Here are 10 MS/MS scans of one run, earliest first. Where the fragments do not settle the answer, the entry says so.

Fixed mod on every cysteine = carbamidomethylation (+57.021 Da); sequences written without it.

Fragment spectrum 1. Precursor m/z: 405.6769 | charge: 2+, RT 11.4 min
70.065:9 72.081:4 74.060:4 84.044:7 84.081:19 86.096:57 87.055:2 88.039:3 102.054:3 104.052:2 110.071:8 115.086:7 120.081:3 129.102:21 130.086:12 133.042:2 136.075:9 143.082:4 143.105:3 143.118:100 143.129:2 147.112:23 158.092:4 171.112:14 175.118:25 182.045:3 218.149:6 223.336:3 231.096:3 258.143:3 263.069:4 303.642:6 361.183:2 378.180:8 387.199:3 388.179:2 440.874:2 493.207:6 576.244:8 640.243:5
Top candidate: GLM[Oxidation]DCAK (99%)
Mods: oxidation on M3
Monoisotopic mass: 809.3412 Da
Intensity explained: 71%
Protein match: Mitochondrial thiamine pyrophosphate carrier (SLC25A19, Q9HC21)
Assignments: 84.081 = imm K-NH3 | 86.096 = imm L/I | 88.039 = imm D | 104.052 = imm M | 129.102 = y1-H2O | 130.086 = y1-NH3 | 133.042 = imm C(cam) | 143.118 = a2 | 147.112 = y1 | 171.112 = b2 | 218.149 = y2 | 263.069 = int M[Oxidation]D | 378.180 = y3 | 493.207 = y4 | 576.244 = y5-CH4SO | 640.243 = y5

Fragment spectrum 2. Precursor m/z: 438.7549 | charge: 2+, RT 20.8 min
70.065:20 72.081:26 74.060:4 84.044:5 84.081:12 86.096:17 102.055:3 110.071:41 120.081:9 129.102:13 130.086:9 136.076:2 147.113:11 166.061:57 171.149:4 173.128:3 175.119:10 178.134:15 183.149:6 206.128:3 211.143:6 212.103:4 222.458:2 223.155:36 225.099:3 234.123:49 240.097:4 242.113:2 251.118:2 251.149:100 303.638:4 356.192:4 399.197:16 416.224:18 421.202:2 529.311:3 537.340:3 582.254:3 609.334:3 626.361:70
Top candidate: HIPPWVK (80%)
Assignments: 70.065 = imm P | 72.081 = imm V | 84.081 = imm K-NH3 | 86.096 = imm L/I | 110.071 = imm H | 129.102 = y1-H2O | 130.086 = y1-NH3 | 147.113 = y1 | 183.149 = int IP-CO | 211.143 = int IP | 223.155 = a2 | 251.149 = b2 | 529.311 = y4 | 609.334 = y5-NH3 | 626.361 = y5

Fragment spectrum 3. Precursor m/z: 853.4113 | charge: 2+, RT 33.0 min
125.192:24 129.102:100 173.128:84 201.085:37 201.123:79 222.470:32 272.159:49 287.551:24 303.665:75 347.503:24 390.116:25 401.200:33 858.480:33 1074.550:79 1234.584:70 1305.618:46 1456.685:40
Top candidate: SLAEACSEGDVNAVRK (90%)
Mods: only the fixed ones
Monoisotopic mass: 1704.8101 Da
Intensity explained: 71%
Protein match: Ankyrin repeat domain-containing protein 17 (ANKRD17, O75179)
Assignments: 129.102 = y1-H2O | 173.128 = a2 | 201.085 = int AE | 201.123 = b2 | 272.159 = b3 | 401.200 = b4 | 858.480 = y8 | 1074.550 = y10 | 1234.584 = y11 | 1305.618 = y12

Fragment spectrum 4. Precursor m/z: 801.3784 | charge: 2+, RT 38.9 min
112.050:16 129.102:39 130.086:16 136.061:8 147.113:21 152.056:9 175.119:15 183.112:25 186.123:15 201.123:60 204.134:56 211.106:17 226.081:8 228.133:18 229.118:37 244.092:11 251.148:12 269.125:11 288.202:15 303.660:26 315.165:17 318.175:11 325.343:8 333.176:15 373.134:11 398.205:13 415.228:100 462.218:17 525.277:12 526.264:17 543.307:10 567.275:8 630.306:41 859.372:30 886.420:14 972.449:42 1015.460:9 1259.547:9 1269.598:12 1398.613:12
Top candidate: ERWGSNELPAEEGK (90%)
Mods: none
Monoisotopic mass: 1600.7481 Da
Intensity explained: 41%
Protein match: Sarcoplasmic/endoplasmic reticulum calcium ATPase 2 (ATP2A2, P16615)
Assignments: 129.102 = y1-H2O | 130.086 = y1-NH3 | 147.113 = y1 | 186.123 = y2-H2O | 204.134 = y2 | 269.125 = b2-NH3 | 315.165 = y3-H2O | 333.176 = y3 | 462.218 = y4 | 630.306 = y6 | 859.372 = b7 | 972.449 = b8 | 1269.598 = b11 | 1398.613 = b12

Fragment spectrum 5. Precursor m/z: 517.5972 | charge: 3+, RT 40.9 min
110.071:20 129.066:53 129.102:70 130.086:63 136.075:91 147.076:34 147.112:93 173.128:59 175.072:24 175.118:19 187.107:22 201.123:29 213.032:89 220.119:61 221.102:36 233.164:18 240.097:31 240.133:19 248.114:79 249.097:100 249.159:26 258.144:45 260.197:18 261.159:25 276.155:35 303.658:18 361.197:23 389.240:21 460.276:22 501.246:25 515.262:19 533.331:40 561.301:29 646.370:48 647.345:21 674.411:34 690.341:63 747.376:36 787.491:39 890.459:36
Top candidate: QQYLQSIEEREK (90%)
Mods: none
Monoisotopic mass: 1549.7736 Da
Intensity explained: 37%
Protein match: Succinate dehydrogenase [ubiquinone] iron-sulfur subunit, mitochondrial (SDHB, P21912)
Assignments: 129.102 = y1-H2O | 130.086 = y1-NH3 | 136.075 = imm Y | 147.112 = y1 | 240.097 = b2-NH3 | 258.144 = y2-H2O | 276.155 = y2 | 501.246 = y8-NH3++ | 515.262 = b4-H2O | 561.301 = y4 | 690.341 = y5 | 890.459 = y7

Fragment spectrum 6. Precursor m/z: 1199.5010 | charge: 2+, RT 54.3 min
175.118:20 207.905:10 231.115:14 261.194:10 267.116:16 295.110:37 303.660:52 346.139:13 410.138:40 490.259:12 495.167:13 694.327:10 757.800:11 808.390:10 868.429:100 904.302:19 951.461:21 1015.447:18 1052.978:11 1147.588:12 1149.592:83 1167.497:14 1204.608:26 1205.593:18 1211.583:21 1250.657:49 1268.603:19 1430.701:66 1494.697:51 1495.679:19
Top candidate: M[Oxidation]FDYTDDPEGPVM[Oxidation]PGSHSVER (90%)
Mods: oxidation on M1 and oxidation on M13
Monoisotopic mass: 2396.9889 Da
Intensity explained: 63%
Protein match: Nuclear cap-binding protein subunit 1 (NCBP1, Q09161)
Assignments: 175.118 = y1 | 231.115 = b2-CH4SO | 267.116 = a2 | 295.110 = b2 | 346.139 = b3-CH4SO | 410.138 = b3 | 490.259 = y4 | 495.167 = int DYTD | 868.429 = y8 | 904.302 = b7 | 951.461 = y9-CH4SO | 1147.588 = y11-CH4SO | 1167.497 = precursor-CH4SO++ | 1204.608 = y12-CH4SO | 1211.583 = y11 | 1268.603 = y12 | 1430.701 = y14-CH4SO | 1494.697 = y14

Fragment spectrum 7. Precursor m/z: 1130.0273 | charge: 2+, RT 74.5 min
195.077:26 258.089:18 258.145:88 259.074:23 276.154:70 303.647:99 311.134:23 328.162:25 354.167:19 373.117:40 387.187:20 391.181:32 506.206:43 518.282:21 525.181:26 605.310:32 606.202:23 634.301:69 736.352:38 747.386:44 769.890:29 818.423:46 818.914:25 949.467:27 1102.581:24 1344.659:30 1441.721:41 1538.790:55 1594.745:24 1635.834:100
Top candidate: QM[Oxidation]NM[Oxidation]SPPPGNAGPVIMSIEEK (90%)
Mods: oxidation on M2 and oxidation on M4
Monoisotopic mass: 2258.0381 Da
Intensity explained: 59%
Assignments: 258.089 = b2-H2O | 258.145 = y2-H2O | 259.074 = b2-NH3 | 276.154 = y2 | 373.117 = b3-NH3 | 387.187 = y3-H2O | 518.282 = y4 | 605.310 = y5 | 606.202 = b5-H2O | 736.352 = y6 | 769.890 = y15++ | 818.423 = y16++ | 1102.581 = y10 | 1344.659 = y13 | 1441.721 = y14 | 1538.790 = y15 | 1635.834 = y16

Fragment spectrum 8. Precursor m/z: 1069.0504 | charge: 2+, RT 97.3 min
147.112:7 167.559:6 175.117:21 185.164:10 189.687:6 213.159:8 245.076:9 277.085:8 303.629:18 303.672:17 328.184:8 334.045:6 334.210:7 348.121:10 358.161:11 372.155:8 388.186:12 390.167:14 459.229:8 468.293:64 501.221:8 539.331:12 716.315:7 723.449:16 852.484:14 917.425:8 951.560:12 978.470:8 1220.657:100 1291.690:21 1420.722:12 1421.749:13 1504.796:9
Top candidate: LVDELM[Oxidation]EAPGDVEALAPPVR (90%)
Mods: oxidation on M6
Monoisotopic mass: 2136.0773 Da
Intensity explained: 73%
Protein match: Adhesion G protein-coupled receptor E5 (ADGRE5, P48960)
Assignments: 175.117 = y1 | 185.164 = a2 | 213.159 = b2 | 245.076 = int DE | 277.085 = int M[Oxidation]E | 328.184 = b3 | 348.121 = int M[Oxidation]EA | 358.161 = int DEL | 372.155 = int ELM[Oxidation]-H2O | 390.167 = int ELM[Oxidation] | 468.293 = y4 | 539.331 = y5 | 723.449 = y7 | 852.484 = y8 | 917.425 = b8 | 951.560 = y9 | 1220.657 = y12 | 1291.690 = y13 | 1420.722 = y14

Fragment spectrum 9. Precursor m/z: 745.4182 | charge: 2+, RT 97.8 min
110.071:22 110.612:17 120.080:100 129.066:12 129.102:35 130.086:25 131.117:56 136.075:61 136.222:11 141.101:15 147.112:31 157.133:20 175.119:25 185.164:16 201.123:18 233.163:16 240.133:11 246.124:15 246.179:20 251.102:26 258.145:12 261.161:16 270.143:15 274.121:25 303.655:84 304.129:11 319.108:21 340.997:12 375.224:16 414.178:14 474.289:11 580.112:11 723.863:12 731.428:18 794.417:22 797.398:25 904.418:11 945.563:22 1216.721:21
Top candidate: LCSALTLSGLVEVK (99%)
Mods: only the fixed ones
Monoisotopic mass: 1488.8222 Da
Intensity explained: 32%
Protein match: Anamorsin (CIAPIN1, Q6FI81)
Assignments: 129.102 = y1-H2O | 130.086 = y1-NH3 | 147.112 = y1 | 240.133 = int LSG-H2O | 246.124 = a2 | 246.179 = y2 | 258.145 = int LSG | 274.121 = b2 | 319.108 = int CSA | 375.224 = y3 | 414.178 = b4-H2O | 474.289 = y4 | 731.428 = y7 | 945.563 = y9 | 1216.721 = y12

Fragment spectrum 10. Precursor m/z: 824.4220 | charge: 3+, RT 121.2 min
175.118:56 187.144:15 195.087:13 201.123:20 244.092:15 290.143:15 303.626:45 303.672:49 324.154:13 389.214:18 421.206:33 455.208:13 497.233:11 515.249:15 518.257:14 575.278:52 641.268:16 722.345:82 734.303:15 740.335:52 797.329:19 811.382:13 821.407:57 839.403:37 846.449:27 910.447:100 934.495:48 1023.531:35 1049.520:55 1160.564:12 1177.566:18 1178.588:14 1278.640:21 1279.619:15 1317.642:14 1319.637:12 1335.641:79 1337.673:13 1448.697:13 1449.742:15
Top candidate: GHM[Oxidation]LADVVAIIGTQDIVFGEVDR (99%)
Mods: oxidation on M3
Monoisotopic mass: 2470.2526 Da
Intensity explained: 72%
Protein match: NADH dehydrogenase [ubiquinone] iron-sulfur protein 2, mitochondrial (NDUFS2, O75306)
Assignments: 175.118 = y1 | 195.087 = b2 | 244.092 = int QD | 290.143 = y2 | 389.214 = y3 | 455.208 = b4 | 518.257 = y4 | 575.278 = y5 | 641.268 = b6 | 722.345 = y6 | 740.335 = b7 | 821.407 = y7 | 839.403 = b8 | 846.449 = b9-CH4SO | 910.447 = b9 | 934.495 = y8 | 1023.531 = b10 | 1049.520 = y9 | 1160.564 = y10-NH3 | 1177.566 = y10 | 1278.640 = y11 | 1317.642 = y12-H2O | 1335.641 = y12

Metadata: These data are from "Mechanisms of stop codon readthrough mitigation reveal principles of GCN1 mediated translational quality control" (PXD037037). The study covers Caenorhabditis elegans and Homo sapiens. The enzyme used for digestion was trypsin. Run on Q Exactive HF, fragmented with HCD.